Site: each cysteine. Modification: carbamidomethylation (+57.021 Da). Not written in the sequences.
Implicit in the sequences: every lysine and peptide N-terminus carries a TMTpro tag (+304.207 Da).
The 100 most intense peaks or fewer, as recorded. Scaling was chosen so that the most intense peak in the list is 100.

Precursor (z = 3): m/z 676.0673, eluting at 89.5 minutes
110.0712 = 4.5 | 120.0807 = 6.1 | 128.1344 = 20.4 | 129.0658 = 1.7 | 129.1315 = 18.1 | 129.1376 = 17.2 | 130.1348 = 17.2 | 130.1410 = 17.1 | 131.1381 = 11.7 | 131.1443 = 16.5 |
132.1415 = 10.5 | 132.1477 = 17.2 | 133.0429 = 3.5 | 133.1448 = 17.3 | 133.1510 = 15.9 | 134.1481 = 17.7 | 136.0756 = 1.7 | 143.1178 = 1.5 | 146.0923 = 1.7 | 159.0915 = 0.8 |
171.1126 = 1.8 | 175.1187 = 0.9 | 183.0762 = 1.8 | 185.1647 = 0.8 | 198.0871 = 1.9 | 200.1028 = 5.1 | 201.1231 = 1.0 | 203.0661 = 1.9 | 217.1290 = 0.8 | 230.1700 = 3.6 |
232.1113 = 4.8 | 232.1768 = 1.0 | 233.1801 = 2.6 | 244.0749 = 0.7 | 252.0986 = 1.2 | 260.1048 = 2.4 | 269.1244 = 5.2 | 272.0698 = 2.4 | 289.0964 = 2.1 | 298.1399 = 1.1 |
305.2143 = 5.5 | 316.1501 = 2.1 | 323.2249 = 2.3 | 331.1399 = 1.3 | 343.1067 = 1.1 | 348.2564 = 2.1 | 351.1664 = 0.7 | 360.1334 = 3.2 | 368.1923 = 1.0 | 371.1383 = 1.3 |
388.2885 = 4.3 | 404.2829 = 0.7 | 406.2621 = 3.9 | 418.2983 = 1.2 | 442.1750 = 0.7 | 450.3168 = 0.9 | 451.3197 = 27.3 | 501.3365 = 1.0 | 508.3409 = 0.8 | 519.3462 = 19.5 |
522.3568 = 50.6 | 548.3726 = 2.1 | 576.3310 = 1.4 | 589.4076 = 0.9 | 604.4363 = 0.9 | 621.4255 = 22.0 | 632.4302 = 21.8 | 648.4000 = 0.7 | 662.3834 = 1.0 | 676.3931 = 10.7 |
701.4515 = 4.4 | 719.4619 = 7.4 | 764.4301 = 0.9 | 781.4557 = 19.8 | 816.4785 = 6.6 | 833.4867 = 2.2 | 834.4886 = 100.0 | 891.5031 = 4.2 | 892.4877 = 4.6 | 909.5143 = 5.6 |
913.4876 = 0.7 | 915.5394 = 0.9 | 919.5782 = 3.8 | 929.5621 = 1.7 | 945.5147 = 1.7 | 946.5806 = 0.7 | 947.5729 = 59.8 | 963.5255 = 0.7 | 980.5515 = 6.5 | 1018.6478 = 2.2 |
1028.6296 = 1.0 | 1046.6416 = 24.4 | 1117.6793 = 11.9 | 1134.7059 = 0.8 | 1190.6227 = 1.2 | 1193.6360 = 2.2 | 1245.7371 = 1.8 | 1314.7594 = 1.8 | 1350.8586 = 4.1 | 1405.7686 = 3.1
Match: TLLSDLVAQCVAK (0.99)
PTMs: only the fixed ones; Chemical formula: C77[13C]14H158N18[15N]4O26S; Calculated mass: 2025.1789 Da; Protein's organism: Rattus norvegicus; Observed mass: 2025.180 Da
Ion assignments: tag reporter = 128.1344; tag reporter = 129.1315; tag reporter = 129.1376; tag reporter = 130.1348; tag reporter = 130.1410; tag reporter = 131.1381; tag reporter = 131.1443; tag reporter = 132.1415; tag reporter = 132.1477; imm. C(cam) = 133.0429; tag reporter = 133.1448; tag reporter = 133.1510; tag reporter = 134.1481; int. VA-CO = 143.1178; int. VA = 171.1126; int. AQ = 200.1028; int. LS = 201.1231; int. SD = 203.0661; int. CV-CO = 232.1113; int. CV = 260.1048; int. QC = 289.0964; int. LSD-H2O = 298.1399; whole tag = 305.2143; int. LSD = 316.1501; int. AQC = 360.1334; b1+ = 406.2621; y1+ = 451.3197; b2-H2O+ = 501.3365; b2+ = 519.3462; y2+ = 522.3568; a3+ = 604.4363; y3+ = 621.4255; b3+ = 632.4302; b4-H2O+ = 701.4515; b4+ = 719.4619; y4-NH3+ = 764.4301; y4+ = 781.4557; b5-H2O+ = 816.4785; b5+ = 834.4886; y5-NH3+ = 892.4877; y5+ = 909.5143; a6+ = 919.5782; b6-H2O+ = 929.5621; b6+ = 947.5729; y6-NH3+ = 963.5255; y6+ = 980.5515; a7+ = 1018.6478; b7-H2O+ = 1028.6296; b7+ = 1046.6416; b8+ = 1117.6793; b9+ = 1245.7371; b10+ = 1405.7686

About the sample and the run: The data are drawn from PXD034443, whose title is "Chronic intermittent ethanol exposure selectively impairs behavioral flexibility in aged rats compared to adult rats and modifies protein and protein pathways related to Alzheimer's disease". Material from Rattus norvegicus was analysed. Experimental condition: material: hippocampus; time: aged (70 weeks old at start); tmt mix: ethanol gavage and water gavage rats; fraction: 19. Enzymatic digestion was performed using trypsin. Measurements were performed with Q Exactive HF as the instrument.